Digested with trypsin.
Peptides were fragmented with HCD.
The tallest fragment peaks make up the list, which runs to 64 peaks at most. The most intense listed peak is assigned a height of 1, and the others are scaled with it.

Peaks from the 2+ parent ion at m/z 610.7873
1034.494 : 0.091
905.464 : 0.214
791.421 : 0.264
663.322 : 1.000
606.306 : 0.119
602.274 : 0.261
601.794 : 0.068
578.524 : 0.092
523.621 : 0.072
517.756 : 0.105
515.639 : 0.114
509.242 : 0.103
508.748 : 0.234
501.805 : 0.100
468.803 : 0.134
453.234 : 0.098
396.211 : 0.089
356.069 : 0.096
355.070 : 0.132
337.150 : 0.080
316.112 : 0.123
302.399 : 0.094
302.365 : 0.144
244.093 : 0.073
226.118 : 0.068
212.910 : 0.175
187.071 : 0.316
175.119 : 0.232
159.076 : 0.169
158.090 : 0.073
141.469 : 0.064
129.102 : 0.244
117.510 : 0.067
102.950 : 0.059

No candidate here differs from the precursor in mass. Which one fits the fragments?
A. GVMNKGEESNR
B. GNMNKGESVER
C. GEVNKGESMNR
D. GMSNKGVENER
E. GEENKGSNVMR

GEENKGSNVMR (E).

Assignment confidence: very strong
Assigned peaks: {"y1 +R": 175.12, "y5": 606.31, "y6 +G": 663.32, "y7 +K": 791.42, "y7++": 396.21, "y8 +N": 905.46, "y8++": 453.23, "y9 +E": 1034.49, "y9++": 517.76, "b2 +GE": 187.07, "b3 +E": 316.11, "y1-NH3": 158.09, "y9-H2O++": 508.75, "y9-NH3++": 509.24, "a2": 159.08, "p-NH3++": 602.27, "int. EN": 244.09}